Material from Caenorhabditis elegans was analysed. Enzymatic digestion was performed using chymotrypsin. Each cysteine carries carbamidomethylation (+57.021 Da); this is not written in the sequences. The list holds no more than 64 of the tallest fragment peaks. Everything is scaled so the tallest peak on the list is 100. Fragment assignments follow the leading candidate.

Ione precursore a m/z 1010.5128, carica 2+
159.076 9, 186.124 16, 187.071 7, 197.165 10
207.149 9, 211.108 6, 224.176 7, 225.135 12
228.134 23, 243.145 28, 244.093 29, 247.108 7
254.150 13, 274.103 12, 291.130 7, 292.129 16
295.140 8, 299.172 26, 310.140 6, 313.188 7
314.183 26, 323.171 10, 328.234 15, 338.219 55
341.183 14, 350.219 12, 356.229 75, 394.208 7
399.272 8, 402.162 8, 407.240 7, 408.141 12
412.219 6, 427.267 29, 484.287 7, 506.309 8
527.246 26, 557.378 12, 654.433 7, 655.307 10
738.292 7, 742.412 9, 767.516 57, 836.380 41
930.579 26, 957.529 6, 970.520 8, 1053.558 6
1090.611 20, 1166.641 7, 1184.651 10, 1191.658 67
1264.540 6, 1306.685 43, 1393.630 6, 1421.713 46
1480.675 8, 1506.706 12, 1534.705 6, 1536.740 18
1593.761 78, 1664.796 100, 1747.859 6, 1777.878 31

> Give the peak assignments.
557.378: y5
767.516: y7
930.579: y8
1090.611: y9
1191.658: y10
1306.685: y11
1421.713: y12
1536.740: y13
1593.761: y14
1664.796: y15
1777.878: y16
243.145: b3
356.229: b4
427.267: b5
484.287: b6
225.135: b3-18
338.219: b4-18
328.234: a4
399.272: a5
186.124: GK internal
244.093: AGD internal

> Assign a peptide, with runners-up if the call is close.
GGKLAGDDDTCYPIRGVIL, probability 99%